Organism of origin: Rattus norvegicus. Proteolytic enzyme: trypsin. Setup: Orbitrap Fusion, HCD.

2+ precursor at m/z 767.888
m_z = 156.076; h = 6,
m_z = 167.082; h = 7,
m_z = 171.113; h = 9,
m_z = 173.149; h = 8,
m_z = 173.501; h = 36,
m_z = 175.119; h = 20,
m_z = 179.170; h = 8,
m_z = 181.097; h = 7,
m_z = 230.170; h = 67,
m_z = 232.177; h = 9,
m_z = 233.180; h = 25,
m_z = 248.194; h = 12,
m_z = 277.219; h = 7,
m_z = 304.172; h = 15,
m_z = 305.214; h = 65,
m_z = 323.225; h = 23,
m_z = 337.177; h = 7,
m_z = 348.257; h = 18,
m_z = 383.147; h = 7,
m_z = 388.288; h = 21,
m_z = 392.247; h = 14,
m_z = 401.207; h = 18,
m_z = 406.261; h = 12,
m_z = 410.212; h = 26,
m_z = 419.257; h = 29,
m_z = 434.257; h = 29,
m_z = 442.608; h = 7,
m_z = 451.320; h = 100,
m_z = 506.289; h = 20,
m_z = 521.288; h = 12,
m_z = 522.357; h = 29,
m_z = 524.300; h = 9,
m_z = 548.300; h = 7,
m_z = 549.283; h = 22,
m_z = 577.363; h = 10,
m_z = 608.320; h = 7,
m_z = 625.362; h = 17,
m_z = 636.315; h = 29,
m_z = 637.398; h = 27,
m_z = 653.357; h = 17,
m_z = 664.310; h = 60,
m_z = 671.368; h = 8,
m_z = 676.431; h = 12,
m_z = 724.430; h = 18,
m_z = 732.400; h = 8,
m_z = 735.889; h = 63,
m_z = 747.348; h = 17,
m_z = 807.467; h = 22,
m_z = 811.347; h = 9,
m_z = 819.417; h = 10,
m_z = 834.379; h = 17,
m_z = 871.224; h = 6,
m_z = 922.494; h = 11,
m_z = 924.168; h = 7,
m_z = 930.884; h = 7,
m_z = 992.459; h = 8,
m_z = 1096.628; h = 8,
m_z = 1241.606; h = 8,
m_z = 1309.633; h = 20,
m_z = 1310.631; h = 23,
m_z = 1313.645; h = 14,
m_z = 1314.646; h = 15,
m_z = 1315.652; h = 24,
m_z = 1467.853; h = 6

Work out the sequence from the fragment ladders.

The neutral mass of the precursor (m/z 767.888, 2+) is 1533.761 Da.

y series read C-terminus first; origin at water plus a proton (19.018):
y1 451.320: +432.302 = K(+304.21)
y2 637.398: +186.078 = W
y3 724.430: +87.032 = S
What is left from the last y ion to MH+: 810.34 = a gap, not read here

b ladder (N-terminus first), start = proton (1.007):
b1 434.257: +433.250 = E with the terminal +304.21
b2 549.283: +115.026 = D
b3 664.310: +115.027 = D
b4 811.347: +147.037 = M(+15.99)
Last b -> MH+ - H2O (whole peptide): 705.41 = a gap, not read here

The peptide comes out as (+304.21)-EDDM(+15.99)SWK(+304.21), calculated mass 1533.763 Da.

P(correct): 0.99
Assignments:
305.214,whole tag
406.261,a1
434.257,b1
451.320,y1
521.288,a2
549.283,b2
636.315,a3
637.398,y2
664.310,b3
724.430,y3
735.889,precursor-CH4SO(2+)
747.348,b4-CH4SO
807.467,y4-CH4SO
811.347,b4
834.379,b5-CH4SO
922.494,y5-CH4SO